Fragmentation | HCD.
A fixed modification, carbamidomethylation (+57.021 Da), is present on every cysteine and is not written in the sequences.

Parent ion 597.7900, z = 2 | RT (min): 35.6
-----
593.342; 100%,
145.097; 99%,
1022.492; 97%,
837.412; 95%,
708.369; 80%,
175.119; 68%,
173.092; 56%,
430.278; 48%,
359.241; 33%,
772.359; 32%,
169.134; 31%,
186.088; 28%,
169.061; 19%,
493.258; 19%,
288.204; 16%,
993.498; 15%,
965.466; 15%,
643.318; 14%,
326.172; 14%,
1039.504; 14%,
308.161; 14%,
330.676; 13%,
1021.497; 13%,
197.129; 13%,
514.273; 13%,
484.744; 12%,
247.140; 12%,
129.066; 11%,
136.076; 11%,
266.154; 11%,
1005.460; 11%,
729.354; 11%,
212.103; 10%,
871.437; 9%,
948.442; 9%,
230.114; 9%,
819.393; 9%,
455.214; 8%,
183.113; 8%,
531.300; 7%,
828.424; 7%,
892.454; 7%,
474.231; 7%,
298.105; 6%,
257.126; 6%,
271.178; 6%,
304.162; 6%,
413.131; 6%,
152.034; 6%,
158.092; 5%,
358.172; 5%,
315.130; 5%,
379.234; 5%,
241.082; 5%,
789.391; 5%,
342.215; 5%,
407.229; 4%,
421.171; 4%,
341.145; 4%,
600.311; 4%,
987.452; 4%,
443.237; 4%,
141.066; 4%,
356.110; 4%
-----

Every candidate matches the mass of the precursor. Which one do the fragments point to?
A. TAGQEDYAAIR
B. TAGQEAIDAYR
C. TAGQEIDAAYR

Answer: A

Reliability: secure, 99%
Assigned peaks:
593.342	y5
145.097	a2
1022.492	y9
837.412	y7
708.369	y6
175.119	y1
173.092	b2
430.278	y4
359.241	y3
186.088	int GQ
288.204	y2
965.466	y8
129.066	int AG
136.076	Imm-Y
1005.460	y9-NH3
212.103	b3-H2O
948.442	y8-NH3
230.114	b3
819.393	y7-H2O
474.231	y8-H2O²⁺
257.126	int AGQ
271.178	y2-NH3
158.092	y1-NH3
358.172	b4
315.130	int GQE
342.215	y3-NH3
421.171	int DYAA
341.145	b4-NH3